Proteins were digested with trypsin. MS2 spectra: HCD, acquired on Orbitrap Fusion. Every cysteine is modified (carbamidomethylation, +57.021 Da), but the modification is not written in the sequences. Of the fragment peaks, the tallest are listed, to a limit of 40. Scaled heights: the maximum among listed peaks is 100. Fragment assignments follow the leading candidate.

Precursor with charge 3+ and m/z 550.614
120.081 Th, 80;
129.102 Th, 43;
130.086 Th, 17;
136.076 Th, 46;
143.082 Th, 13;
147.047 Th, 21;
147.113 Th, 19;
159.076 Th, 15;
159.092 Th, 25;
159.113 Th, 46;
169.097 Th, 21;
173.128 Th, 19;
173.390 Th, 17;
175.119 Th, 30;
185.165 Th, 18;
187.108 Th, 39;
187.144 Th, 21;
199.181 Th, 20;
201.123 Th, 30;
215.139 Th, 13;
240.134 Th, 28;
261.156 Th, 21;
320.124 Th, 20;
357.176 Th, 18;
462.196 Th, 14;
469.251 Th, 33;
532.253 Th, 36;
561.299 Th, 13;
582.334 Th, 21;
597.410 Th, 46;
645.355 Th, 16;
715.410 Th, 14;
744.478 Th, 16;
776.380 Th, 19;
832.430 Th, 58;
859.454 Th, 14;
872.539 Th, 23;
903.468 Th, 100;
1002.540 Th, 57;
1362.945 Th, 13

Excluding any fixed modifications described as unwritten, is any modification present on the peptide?
Nope.

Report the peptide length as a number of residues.
17 residues.

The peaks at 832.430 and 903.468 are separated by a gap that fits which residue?
That is a gap of 71.038, so it matches alanine (A) (residue mass 71.037).

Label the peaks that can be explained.
147.113	y1
261.156	y3
469.251	y5
582.334	y6
832.430	y8
903.468	y9
1002.540	y10
187.108	b2
129.102	y1-H2O
130.086	y1-NH3
169.097	b2-H2O
240.134	b3-H2O
159.113	a2
143.082	internal AA
159.076	internal SA
320.124	internal DGF
120.081	imm. F
136.076	imm. Y

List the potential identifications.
{"VSAADGFVASYIHAGGK": "confident"}

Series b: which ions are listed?
b2.

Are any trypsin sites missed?
The peptide contains none.